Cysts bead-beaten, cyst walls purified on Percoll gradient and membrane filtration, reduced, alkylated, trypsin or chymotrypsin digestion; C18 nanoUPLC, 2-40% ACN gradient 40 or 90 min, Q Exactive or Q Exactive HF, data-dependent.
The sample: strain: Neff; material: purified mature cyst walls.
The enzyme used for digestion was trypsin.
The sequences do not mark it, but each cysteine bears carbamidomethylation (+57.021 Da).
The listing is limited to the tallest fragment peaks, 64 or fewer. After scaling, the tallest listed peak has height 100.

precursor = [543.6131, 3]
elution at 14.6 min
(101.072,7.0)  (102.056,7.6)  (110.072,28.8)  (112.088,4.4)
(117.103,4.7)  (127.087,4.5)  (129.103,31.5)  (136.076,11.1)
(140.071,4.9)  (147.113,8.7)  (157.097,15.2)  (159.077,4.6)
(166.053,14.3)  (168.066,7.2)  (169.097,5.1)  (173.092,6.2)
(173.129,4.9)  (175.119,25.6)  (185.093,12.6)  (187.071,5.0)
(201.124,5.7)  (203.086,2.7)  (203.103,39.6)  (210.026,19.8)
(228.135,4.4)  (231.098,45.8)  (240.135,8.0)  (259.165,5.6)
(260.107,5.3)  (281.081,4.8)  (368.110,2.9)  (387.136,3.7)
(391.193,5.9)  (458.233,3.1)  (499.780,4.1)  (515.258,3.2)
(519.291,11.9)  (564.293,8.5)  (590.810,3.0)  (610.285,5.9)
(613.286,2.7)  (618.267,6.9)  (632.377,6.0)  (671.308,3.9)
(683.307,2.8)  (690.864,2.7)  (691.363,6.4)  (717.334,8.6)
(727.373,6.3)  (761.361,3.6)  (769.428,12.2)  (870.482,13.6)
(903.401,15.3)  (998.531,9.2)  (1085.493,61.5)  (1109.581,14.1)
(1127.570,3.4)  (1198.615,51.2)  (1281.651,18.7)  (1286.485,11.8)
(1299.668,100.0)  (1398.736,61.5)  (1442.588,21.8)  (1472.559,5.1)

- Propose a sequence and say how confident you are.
  #1 TEVTAEQTHIKTDR - 99%

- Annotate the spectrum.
  m/z 101.072: Imm-Q
m/z 102.056: Imm-E
m/z 110.072: Imm-H
m/z 112.088: Imm-R-17
m/z 173.092: int(TA)
m/z 173.129: int(VT-28)
m/z 175.119: y1
m/z 201.124: int(VT)
m/z 203.103: a2
m/z 231.098: b2
m/z 391.193: y3
m/z 499.780: y8^2
m/z 519.291: y4
m/z 564.293: y9^2
m/z 590.810: y10-18^2
m/z 613.286: b6-18
m/z 632.377: y5
m/z 690.864: y12-18^2
m/z 691.363: y12-17^2
m/z 769.428: y6
m/z 870.482: y7
m/z 998.531: y8
m/z 1109.581: y9-18
m/z 1127.570: y9
m/z 1198.615: y10
m/z 1281.651: y11-18
m/z 1299.668: y11
m/z 1398.736: y12

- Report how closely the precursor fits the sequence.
  The calculated value is m/z 543.6128, and the resulting error is +0.6 ppm.

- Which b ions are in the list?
  b2.

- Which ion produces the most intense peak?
  That peak, m/z 1299.668, is y11: the last 11 residues (TAEQTHIKTDR), charge 1+.

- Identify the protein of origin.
  Uncharacterized protein (ACA1_139940, L8GGF0), residues 47 to 60.